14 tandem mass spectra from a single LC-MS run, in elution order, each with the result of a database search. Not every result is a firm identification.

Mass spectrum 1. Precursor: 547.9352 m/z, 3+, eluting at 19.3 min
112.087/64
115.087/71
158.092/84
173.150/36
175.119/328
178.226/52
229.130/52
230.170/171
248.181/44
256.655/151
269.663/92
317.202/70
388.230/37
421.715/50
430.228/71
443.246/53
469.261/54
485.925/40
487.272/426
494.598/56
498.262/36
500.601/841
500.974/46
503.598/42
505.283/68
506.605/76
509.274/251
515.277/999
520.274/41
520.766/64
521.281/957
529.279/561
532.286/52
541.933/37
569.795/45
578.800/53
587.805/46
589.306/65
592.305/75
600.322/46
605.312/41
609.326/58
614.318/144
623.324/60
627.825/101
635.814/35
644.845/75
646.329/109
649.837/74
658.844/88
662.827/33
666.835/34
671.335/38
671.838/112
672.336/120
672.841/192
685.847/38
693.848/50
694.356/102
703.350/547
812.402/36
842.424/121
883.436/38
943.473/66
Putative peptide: (+229.16)-STS(+79.97)PTRGGGGSAAAR
P(correct): 85%
Alternatives: (+229.16)-ST(+79.97)SPTRGGGGSAAAR - 5%
Bond coverage: 9 of 14; Protein: Protein FAM117B (Fam117b, Q3U3E2)
Fragment assignments for the leading candidate:
175.12	y1
388.23	y4
532.29	y6
589.31	y7
646.33	y8
703.35	y9
430.23	y10++
529.28	y12++
317.20	b1
158.09	y1-NH3
229.13	y2-NH3
842.42	y10-NH3
421.72	y10-NH3++
943.47	y11-NH3
520.27	y12-H2O++
520.77	y12-NH3++
487.27	b3-H3PO4
578.80	b11-H3PO4++
614.32	b12-H3PO4++
649.84	b13-H3PO4++
515.28	prec-H3PO4+++
541.93	prec-H2O+++
112.09	imm R-NH3
230.17	cleaved tag

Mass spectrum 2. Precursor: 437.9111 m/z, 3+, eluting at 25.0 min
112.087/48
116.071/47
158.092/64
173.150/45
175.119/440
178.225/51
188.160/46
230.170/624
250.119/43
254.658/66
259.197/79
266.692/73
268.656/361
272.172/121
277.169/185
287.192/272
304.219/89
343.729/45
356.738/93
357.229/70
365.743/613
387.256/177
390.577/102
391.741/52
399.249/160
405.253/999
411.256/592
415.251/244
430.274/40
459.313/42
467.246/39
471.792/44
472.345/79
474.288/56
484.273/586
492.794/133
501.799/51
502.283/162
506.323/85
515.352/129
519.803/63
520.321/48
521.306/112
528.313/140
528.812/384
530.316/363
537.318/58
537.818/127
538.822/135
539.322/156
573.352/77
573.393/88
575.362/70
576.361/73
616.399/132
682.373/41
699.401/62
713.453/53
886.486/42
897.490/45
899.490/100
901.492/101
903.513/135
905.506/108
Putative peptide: (+229.16)-GQS(+79.97)PTK(+229.16)R
P(correct): 95%
Bond coverage: 5 of 6; Protein: E3 ubiquitin-protein ligase RBBP6 (Rbbp6, P97868)
Fragment assignments:
175.12	y1
266.69	y2++
365.74	y4++
287.19	b1
415.25	b2
158.09	y1-NH3
515.35	y2-NH3
616.40	y3-NH3
713.45	y4-NH3
356.74	y4-H2O++
357.23	y4-NH3++
484.27	b3-H3PO4
682.37	b5-H3PO4
520.32	b6-H3PO4++
259.20	a1
387.26	a2
405.25	prec-H3PO4+++
459.31	int TK(+229.16)
112.09	imm R-NH3
230.17	cleaved tag

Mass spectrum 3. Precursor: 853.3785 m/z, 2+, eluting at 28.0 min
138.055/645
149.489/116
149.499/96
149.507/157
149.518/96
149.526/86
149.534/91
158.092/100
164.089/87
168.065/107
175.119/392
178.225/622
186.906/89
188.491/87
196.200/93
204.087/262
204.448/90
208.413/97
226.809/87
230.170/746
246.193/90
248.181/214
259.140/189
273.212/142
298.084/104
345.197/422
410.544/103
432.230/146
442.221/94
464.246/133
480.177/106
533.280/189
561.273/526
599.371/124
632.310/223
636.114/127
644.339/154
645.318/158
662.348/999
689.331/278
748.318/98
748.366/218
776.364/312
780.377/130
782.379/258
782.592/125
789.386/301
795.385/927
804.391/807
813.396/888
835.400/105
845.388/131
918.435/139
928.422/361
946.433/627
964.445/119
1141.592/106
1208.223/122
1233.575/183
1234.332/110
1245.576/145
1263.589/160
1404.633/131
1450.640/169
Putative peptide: (+229.16)-DSEAGSST(+79.97)PTTSTR
P(correct): 50%
Alternatives: (+229.16)-DSEAGSS(+79.97)TPTTSTR - 45%
Protein: SWI/SNF-related matrix-associated actin-dependent regulator of chromatin subfamily A member 4 (Smarca4, Q3TKT4)
Fragment assignments for the leading candidate:
175.12	y1
464.25	y4
662.35	y6
345.20	b1
432.23	b2
561.27	b3
632.31	b4
689.33	b5
776.36	b6
158.09	y1-NH3
259.14	y2-NH3
644.34	y6-H2O
645.32	y6-NH3
1263.59	y13-H3PO4
845.39	b7-H2O
946.43	b8-H3PO4
1245.58	b11-H3PO4
533.28	a3
748.37	a6
804.39	prec-H3PO4++
230.17	cleaved tag

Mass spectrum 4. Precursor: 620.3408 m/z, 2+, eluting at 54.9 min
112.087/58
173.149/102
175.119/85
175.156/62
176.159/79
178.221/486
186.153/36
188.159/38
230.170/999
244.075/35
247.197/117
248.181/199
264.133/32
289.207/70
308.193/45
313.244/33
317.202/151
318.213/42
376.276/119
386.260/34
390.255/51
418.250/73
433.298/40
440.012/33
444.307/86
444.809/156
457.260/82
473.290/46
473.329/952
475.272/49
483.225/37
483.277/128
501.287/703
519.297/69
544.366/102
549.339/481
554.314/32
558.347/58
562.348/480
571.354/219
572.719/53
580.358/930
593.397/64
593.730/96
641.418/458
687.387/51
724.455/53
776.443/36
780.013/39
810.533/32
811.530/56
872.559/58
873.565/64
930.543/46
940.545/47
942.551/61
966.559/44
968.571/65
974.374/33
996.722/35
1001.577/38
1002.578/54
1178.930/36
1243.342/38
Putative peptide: (+229.16)-STT(+79.97)PAPK(+229.16)
P(correct): 99%
Bond coverage: 6 of 6; Protein: Serine/arginine repetitive matrix protein 2 (Srrm2, Q8BTI8)
Fragment assignments:
376.28	y1
473.33	y2
544.37	y3
641.42	y4
317.20	b1
418.25	b2
724.46	y5-H3PO4
501.29	b3-H3PO4
289.21	a1
390.26	a2
571.35	prec-H3PO4++
230.17	cleaved tag

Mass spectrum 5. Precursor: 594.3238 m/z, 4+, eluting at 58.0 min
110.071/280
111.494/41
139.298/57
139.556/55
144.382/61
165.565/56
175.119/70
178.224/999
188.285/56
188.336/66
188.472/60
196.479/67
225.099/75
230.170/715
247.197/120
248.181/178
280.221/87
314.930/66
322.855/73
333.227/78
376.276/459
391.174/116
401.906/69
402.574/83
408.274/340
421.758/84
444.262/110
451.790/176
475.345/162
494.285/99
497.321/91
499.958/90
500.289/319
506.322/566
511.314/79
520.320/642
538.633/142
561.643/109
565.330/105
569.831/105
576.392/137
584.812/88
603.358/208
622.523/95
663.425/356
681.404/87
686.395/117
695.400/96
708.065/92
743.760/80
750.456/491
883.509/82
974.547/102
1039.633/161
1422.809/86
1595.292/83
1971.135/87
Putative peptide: (+229.16)-K(+229.16)IDSHPS(+79.97)PSHSSTVK(+229.16)
P(correct): 99%
Bond coverage: 10 of 14; Protein: THO complex subunit 2 (Thoc2, B1AZI6)
Fragment assignments:
376.28	y1
475.35	y2
576.39	y3
663.43	y4
750.46	y5
444.26	y6++
974.55	y7
408.27	b3++
451.79	b4++
1039.63	b5
520.32	b5++
511.31	b5-H2O++
603.36	b7-H3PO4++
695.40	b9-H3PO4++
569.83	prec-H3PO4++++
225.10	int SH
110.07	imm H
230.17	cleaved tag

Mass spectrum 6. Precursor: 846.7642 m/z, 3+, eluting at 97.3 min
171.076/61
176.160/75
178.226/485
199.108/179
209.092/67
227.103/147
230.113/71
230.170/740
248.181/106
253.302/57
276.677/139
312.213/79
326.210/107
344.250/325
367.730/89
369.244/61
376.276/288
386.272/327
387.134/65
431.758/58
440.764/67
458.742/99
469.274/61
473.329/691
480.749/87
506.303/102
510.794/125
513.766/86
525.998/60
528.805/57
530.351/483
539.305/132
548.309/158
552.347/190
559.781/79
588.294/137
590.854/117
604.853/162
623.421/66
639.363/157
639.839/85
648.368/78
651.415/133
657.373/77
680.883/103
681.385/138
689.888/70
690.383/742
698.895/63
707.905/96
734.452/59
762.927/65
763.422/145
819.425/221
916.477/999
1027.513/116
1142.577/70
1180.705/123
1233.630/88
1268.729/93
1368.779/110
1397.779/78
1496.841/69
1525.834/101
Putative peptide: (+229.16)-RPS(+79.97)VTQGTGLSTQPEC(+57.02)GPK(+229.16)
P(correct): 99%
Bond coverage: 7 of 18; Protein: Non-lysosomal glucosylceramidase (Gba2, Q69ZF3)
Fragment assignments:
376.28	y1
473.33	y2
530.35	y3
690.38	y4
819.43	y5
916.48	y6
458.74	y6++
386.27	b1
1027.51	y7-NH3
513.77	y7-H2O++
552.35	b3-H3PO4
276.68	b3-H3PO4++
651.42	b4-H3PO4
326.21	b4-H3PO4++
440.76	b6-H3PO4++
480.75	b6-H2O++
469.27	b7-H3PO4++
559.78	b8-H2O++
548.31	b9-H3PO4++
588.29	b9-H2O++
604.85	b10-H3PO4++
648.37	b11-H3PO4++
698.90	b12-H3PO4++
762.93	b13-H3PO4++
199.11	int PE-CO
209.09	int PE-H2O
227.10	int PE
230.11	int TQ
387.13	int PEC(+57.02)
230.17	cleaved tag

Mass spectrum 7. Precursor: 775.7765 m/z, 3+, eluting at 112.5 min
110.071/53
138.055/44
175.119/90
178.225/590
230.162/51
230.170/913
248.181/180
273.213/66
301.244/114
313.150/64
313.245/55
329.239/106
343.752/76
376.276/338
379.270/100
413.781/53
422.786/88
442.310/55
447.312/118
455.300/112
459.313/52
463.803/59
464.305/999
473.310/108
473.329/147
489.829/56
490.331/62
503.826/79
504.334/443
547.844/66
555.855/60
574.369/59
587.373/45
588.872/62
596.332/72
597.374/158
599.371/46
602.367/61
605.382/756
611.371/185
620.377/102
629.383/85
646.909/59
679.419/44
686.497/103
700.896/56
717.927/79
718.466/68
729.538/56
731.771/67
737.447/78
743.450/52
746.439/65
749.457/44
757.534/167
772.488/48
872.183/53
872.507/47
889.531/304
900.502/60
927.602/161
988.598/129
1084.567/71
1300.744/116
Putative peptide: (+229.16)-VK(+229.16)AST(+79.97)PSQVNGITGAK(+229.16)
P(correct): 60%
Alternatives: (+229.16)-VK(+229.16)AS(+79.97)TPSQVNGITGAK(+229.16) - 35%
Protein: Myb-binding protein 1A (Mybbp1a, Q7TPV4)
Fragment assignments for the leading candidate:
376.28	y1
447.31	y2
504.33	y3
605.38	y4
718.47	y5
889.53	y7
988.60	y8
1300.74	y11
329.24	b1
686.50	b2
343.75	b2++
757.53	b3
379.27	b3++
422.79	b4++
587.37	y4-H2O
872.51	y7-NH3
413.78	b4-H2O++
927.60	b5-H3PO4
464.31	b5-H3PO4++
596.33	b7-H2O++
620.38	b8-H3PO4++
301.24	a1
729.54	a3
313.15	int PSQ
230.17	cleaved tag

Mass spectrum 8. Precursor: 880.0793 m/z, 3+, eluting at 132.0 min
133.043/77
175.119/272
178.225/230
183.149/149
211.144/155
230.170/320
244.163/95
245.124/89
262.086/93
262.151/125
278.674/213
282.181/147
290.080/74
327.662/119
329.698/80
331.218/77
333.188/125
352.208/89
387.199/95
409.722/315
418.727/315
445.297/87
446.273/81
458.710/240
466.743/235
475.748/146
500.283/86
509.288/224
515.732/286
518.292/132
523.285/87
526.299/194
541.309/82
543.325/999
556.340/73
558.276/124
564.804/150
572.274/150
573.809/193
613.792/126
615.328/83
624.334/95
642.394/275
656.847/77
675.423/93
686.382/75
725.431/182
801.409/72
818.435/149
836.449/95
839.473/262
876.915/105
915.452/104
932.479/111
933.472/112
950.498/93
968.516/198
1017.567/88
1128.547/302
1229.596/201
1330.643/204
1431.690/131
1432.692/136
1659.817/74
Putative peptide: (+229.16)-TRS(+79.97)FDNLTTTC(+57.02)ENM(+15.99)VPLASR
P(correct): 99%
Bond coverage: 12 of 19; Protein: Phosphatidylinositol-3,5-bisphosphate 3-phosphatase MTMR3 (Mtmr3, Q8K296)
Fragment assignments:
175.12	y1
262.15	y2
333.19	y3
446.27	y4
543.33	y5
642.39	y6
331.22	b1
244.16	b2++
327.66	b3++
458.71	b5++
515.73	b6++
572.27	b7++
245.12	y2-NH3
526.30	y5-NH3
725.43	y7-CH4SO
839.47	y8-CH4SO
968.52	y9-CH4SO
1128.55	y10-CH4SO
1229.60	y11-CH4SO
1330.64	y12-CH4SO
1431.69	y13-CH4SO
556.34	b3-H3PO4
278.67	b3-H3PO4++
352.21	b4-H3PO4++
818.44	b5-H3PO4
409.72	b5-H3PO4++
932.48	b6-H3PO4
466.74	b6-H3PO4++
523.29	b7-H3PO4++
573.81	b8-H3PO4++
613.79	b8-H2O++
624.33	b9-H3PO4++
183.15	int PL-CO
211.14	int PL
262.09	int TC(+57.02)
282.18	int PLA
290.08	int C(+57.02)E
133.04	imm C(cam)
230.17	cleaved tag
1432.69	y13-CH4SO M+1

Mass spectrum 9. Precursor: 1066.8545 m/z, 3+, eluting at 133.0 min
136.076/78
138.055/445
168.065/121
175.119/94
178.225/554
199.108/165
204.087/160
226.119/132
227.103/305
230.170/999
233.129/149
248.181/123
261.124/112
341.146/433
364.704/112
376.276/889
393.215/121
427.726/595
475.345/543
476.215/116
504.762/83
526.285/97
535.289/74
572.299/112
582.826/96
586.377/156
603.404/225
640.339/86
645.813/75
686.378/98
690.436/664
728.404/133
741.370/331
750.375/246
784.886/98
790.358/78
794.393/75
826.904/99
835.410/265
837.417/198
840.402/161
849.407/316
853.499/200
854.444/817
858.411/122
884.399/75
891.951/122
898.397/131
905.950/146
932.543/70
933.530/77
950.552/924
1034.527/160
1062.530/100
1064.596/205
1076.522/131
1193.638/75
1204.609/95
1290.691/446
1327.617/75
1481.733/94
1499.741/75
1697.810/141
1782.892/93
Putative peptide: (+229.16)-GGNNRGS(+79.97)PGALSSDSELPENPYSQVK(+229.16)
P(correct): 99%
Bond coverage: 15 of 25; Protein: Cingulin (Cgn, P59242)
Fragment assignments:
376.28	y1
475.35	y2
603.40	y3
690.44	y4
853.50	y5
950.55	y6
1064.60	y7
1193.64	y8
1290.69	y9
572.30	b4
728.40	b5
364.70	b5++
393.22	b6++
645.81	b11++
790.36	b14++
898.40	b16++
586.38	y3-NH3
932.54	y6-H2O
933.53	y6-NH3
854.44	b7-H3PO4
427.73	b7-H3PO4++
504.76	b9-H3PO4++
640.34	b12-H3PO4++
1481.73	b14-H3PO4
741.37	b14-H3PO4++
784.89	b15-H3PO4++
1697.81	b16-H3PO4
849.41	b16-H3PO4++
905.95	b17-H3PO4++
199.11	int PE-CO
226.12	int PGA
227.10	int PE
233.13	int PY-CO
261.12	int PY
341.15	int PEN
476.22	int PYSQ
136.08	imm Y
230.17	cleaved tag

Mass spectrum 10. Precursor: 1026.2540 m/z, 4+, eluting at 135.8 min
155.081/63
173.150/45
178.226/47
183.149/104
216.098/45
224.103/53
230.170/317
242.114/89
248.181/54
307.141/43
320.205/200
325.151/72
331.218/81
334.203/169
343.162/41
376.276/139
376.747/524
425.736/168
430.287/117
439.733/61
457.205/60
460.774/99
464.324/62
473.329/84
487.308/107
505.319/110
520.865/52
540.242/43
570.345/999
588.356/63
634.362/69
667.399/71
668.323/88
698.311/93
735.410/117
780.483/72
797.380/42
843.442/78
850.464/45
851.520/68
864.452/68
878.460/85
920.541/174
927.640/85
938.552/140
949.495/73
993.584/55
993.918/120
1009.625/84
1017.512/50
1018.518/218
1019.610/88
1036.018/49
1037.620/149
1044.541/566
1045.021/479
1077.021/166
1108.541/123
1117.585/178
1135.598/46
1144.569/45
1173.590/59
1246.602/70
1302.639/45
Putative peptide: (+229.16)-TVGT(+79.97)PIASVPGSTNTGTVPGSEK(+229.16)DSDPM(+15.99)ETEEK(+229.16)
P(correct): 99%
Bond coverage: 14 of 32; Protein: 26S proteasome non-ATPase regulatory subunit 1 (Psmd1, Q3TXS7)
Fragment assignments:
376.28	y1
505.32	y2
634.36	y3
735.41	y4
864.45	y5
1108.54	y7
1077.02	y15++
331.22	b1
430.29	b2
487.31	b3
668.32	b4
878.46	b6
949.50	b7
1135.60	b9
1044.54	y7-CH4SO
1246.60	y9-CH4SO
1045.02	y15-CH4SO++
570.35	b4-H3PO4
667.40	b5-H3PO4
780.48	b6-H3PO4
851.52	b7-H3PO4
938.55	b8-H3PO4
1018.52	b8-H2O
1037.62	b9-H3PO4
1117.59	b9-H2O
850.46	a6
155.08	int PG
216.10	int TN
224.10	int PGS-H2O
242.11	int PGS
343.16	int PGST
457.21	int PGSTN
843.44	int PGSEK(+229.16)D
230.17	cleaved tag

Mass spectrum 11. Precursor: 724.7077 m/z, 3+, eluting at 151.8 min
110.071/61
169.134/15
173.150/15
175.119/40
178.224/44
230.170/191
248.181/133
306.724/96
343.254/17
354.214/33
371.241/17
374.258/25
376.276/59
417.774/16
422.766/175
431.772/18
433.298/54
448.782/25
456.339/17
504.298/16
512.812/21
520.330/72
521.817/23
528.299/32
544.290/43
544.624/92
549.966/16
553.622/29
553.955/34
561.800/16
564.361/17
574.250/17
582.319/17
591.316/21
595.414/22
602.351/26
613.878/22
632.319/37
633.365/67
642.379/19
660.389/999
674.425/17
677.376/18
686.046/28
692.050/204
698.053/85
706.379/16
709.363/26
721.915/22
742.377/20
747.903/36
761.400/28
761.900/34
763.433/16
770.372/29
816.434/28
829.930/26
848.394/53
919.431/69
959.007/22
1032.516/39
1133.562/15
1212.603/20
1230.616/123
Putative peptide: (+229.16)-LLRYS(+79.97)PTLASETC(+57.02)PVR
P(correct): 99%
Bond coverage: 12 of 15; Protein: Rho guanine nucleotide exchange factor TIAM2 (Tiam2, Q6ZPF3)
Fragment assignments:
175.12	y1
371.24	y3
632.32	y5
848.39	y7
919.43	y8
1032.52	y9
1133.56	y10
1230.62	y11
343.25	b1
456.34	b2
306.72	b3++
706.38	b10++
354.21	y3-NH3
1212.60	y11-H2O
595.41	b3-NH3
422.77	b5-H3PO4++
521.82	b7-H3PO4++
561.80	b7-H2O++
613.88	b9-H3PO4++
721.92	b11-H3PO4++
761.90	b11-H2O++
692.05	prec-H3PO4+++
230.17	cleaved tag

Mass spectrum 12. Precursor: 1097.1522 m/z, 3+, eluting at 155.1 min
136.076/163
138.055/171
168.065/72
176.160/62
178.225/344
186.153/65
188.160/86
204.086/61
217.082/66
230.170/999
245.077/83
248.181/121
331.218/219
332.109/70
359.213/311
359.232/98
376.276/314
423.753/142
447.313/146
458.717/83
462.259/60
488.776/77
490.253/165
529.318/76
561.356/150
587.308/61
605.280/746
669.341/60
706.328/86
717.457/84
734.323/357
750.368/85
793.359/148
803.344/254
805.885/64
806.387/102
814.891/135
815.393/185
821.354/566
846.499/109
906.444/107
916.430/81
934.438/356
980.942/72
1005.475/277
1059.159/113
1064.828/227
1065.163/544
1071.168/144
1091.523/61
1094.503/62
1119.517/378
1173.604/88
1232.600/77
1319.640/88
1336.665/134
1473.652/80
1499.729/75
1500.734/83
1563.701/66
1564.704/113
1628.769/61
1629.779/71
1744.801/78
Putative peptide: (+229.16)-EMDESLANLSEDEYYS(+79.97)EEERNAK(+229.16)
P(correct): 99%
Bond coverage: 16 of 22; Protein: Lysine-specific histone demethylase 1A (Kdm1a, Q6ZQ88)
Fragment assignments:
376.28	y1
447.31	y2
561.36	y3
717.46	y4
359.23	y4++
846.50	y5
423.75	y5++
359.21	b1
490.25	b2
605.28	b3
734.32	b4
821.35	b5
934.44	b6
1005.48	b7
1119.52	b8
1232.60	b9
1319.64	b10
1563.70	b12
1173.60	y8-H3PO4
587.31	y8-H3PO4++
1336.67	y9-H3PO4
1499.73	y10-H3PO4
750.37	y10-H3PO4++
1628.77	y11-H3PO4
814.89	y11-H3PO4++
803.34	b5-H2O
916.43	b6-H2O
331.22	a1
462.26	a2
706.33	a4
793.36	a5
906.44	a6
1091.52	a8
217.08	int ES
245.08	int DE
332.11	int DES
136.08	imm Y
230.17	cleaved tag
815.39	y11-H3PO4++ M+1
1500.73	y10-H3PO4 M+1
1564.70	b12 M+1
1629.78	y11-H3PO4 M+1

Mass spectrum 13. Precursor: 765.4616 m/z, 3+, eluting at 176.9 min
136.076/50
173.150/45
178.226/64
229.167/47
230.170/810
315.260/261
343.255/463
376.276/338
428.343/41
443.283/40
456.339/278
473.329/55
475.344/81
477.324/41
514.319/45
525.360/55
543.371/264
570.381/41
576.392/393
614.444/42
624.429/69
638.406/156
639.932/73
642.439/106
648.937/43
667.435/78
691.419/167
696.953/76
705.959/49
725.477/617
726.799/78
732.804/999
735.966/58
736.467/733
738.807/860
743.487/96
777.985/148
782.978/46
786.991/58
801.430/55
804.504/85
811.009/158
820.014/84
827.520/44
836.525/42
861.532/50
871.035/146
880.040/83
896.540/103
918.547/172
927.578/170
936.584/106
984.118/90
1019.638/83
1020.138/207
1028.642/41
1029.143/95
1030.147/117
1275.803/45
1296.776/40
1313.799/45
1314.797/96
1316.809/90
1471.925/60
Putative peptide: (+229.16)-IISVT(+79.97)PVK(+229.16)NIDTVK(+229.16)
P(correct): 99%
Bond coverage: 12 of 13; Protein: Sister chromatid cohesion protein PDS5 homolog A (Pds5a, Q6A026)
Fragment assignments:
376.28	y1
475.34	y2
576.39	y3
691.42	y4
804.50	y5
918.55	y6
1275.80	y7
638.41	y7++
1471.93	y9
736.47	y9++
343.26	b1
456.34	b2
543.37	b3
642.44	b4
777.99	y10-H3PO4++
827.52	y11-H3PO4++
871.04	y12-H3PO4++
927.58	y13-H3PO4++
525.36	b3-H2O
624.43	b4-H2O
725.48	b5-H3PO4
639.93	b8-H3PO4++
696.95	b9-H3PO4++
811.01	b11-H3PO4++
861.53	b12-H3PO4++
315.26	a1
428.34	a2
614.44	a4
732.80	prec-H3PO4+++
896.54	int PVK(+229.16)NID
230.17	cleaved tag

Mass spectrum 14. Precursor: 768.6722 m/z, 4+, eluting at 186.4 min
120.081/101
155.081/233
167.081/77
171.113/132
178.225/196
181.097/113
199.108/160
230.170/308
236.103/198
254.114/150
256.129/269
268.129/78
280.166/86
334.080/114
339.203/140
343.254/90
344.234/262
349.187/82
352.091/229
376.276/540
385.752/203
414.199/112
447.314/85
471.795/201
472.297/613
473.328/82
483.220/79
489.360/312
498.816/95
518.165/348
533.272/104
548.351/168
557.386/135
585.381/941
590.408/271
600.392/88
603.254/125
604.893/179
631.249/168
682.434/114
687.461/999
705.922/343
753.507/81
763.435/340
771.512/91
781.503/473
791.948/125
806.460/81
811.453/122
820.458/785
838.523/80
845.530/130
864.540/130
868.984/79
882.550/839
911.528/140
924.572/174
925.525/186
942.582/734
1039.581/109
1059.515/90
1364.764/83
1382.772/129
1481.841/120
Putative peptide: (+229.16)-IEIPVTPTSQSVPSS(+79.97)PSIPGTPTLK(+229.16)
P(correct): 65%
Alternatives: (+229.16)-IEIPVTPTSQSVPSSPS(+79.97)IPGTPTLK(+229.16) - 15%; (+229.16)-IEIPVTPTSQSVPS(+79.97)SPSIPGTPTLK(+229.16) - 15%
Protein: mRNA (2'-O-methyladenosine-N(6)-)-methyltransferase (Pcif1, P59114)
Fragment assignments for the leading candidate:
376.28	y1
489.36	y2
590.41	y3
687.46	y4
344.23	y4++
845.53	y6
942.58	y7
471.80	y7++
343.25	b1
472.30	b2
585.38	b3
682.43	b4
781.50	b5
882.55	b6
1382.77	b11
1481.84	b12
385.75	y5-H2O++
924.57	y7-H2O
864.54	b6-H2O
1364.76	b11-H2O
557.39	a3
753.51	a5
155.08	int PG
171.11	int TP-CO
181.10	int TP-H2O
199.11	int TP
256.13	int PGT
334.08	int PSS(+79.97)-H2O
352.09	int PSS(+79.97)
414.20	int PTSQ
230.17	cleaved tag

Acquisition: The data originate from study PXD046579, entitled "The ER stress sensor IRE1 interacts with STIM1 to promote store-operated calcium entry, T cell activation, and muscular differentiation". Species sampled: Mus musculus. Phosphoproteomic comparison of IRE1 knockout mouse embryonic fibroblasts with knockout cells re-expressing HA-tagged IRE1, grown in 25 mM glucose medium. Biological replicates of both genotypes were TMT-labelled, pooled and analysed in a single multiplexed run after phosphopeptide enrichment. Lysis, trypsin digestion, TMT labelling, pooling, Fe-NTA phosphopeptide enrichment; nanoLC C18 180 min gradient on Orbitrap Fusion Lumos, DDA with HCD MS2 in Orbitrap. Experimental condition: strain: mouse embryonic fibroblasts; material: cells; medium: 25 mM glucose medium; extract: Fe-NTA phosphopeptide enrichment; mixed genotypes: IRE1 knockout and IRE1 knockout with IRE1-HA re-expression. Digestion of the proteins employed trypsin. MS2 spectra: HCD, acquired on Orbitrap Fusion Lumos.